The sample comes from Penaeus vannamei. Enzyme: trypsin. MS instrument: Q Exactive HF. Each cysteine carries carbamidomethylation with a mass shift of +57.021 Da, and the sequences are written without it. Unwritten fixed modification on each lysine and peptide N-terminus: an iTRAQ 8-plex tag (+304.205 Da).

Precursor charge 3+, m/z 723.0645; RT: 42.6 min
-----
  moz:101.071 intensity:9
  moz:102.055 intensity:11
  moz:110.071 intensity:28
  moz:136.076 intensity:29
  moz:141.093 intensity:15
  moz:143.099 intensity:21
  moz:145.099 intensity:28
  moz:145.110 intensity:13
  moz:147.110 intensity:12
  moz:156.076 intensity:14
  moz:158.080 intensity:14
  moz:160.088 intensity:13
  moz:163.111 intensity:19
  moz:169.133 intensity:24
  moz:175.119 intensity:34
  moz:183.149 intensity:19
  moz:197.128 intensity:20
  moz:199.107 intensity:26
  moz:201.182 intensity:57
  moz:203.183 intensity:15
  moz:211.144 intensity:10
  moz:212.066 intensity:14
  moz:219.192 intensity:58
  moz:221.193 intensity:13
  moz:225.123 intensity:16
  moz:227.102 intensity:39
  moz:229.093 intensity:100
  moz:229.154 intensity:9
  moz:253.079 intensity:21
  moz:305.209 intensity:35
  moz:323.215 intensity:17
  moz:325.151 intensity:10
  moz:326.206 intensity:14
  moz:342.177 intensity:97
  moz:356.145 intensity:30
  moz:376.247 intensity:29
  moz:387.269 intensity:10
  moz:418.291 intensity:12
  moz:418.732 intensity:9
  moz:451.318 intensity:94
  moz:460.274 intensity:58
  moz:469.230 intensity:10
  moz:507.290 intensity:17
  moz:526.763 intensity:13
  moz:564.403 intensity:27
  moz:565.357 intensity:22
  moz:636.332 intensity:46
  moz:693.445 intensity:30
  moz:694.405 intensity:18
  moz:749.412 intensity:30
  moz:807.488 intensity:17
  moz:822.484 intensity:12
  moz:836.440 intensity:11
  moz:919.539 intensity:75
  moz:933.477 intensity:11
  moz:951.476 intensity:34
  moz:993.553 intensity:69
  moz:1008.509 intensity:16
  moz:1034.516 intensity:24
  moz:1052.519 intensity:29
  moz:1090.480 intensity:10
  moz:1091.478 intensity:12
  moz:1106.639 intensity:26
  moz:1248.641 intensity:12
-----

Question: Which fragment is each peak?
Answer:
y1 451.318
y2 564.403
y3 693.445
y4 822.484
y5 919.539
y5++ 460.274
b1 376.247
b2 507.290
b3 636.332
b4 749.412
b5 836.440
b6 951.476
b7 1052.519
b9 1248.641
b7-H2O 1034.516
internal PEE 356.145
internal PEEI 469.230
immonium E 102.055

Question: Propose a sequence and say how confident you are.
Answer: AMELSDTPVPEEIK
Match probability: 0.99
Next best: none